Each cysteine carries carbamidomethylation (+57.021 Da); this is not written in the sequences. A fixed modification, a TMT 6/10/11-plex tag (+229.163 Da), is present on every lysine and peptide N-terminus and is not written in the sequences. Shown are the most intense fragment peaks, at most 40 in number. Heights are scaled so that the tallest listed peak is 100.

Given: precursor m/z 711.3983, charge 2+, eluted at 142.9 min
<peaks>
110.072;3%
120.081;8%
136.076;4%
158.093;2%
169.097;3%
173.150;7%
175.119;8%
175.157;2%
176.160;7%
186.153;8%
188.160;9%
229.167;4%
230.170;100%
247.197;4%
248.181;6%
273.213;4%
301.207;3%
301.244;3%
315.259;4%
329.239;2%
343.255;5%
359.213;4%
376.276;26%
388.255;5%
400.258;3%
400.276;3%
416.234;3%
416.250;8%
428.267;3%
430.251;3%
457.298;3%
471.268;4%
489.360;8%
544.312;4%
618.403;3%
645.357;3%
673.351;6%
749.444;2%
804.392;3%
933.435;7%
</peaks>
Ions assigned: 376.276 y1; 489.360 y2; 618.403 y3; 749.444 y4; 416.250 b1; 544.312 b2; 673.351 b3; 804.392 b4; 933.435 b5; 388.255 a1; 645.357 a3; 230.170 cleaved tag
ID: WQEMEIK (very high)
PTMs: only the fixed ones; Intensity explained: 59%; Bonds covered: 6 of 6; Neutral mass: 1420.782 Da

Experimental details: Sample from Emiliania huxleyi. Proteolysis: trypsin. Tandem mass spectra were obtained on Q Exactive HF by means of HCD fragmentation.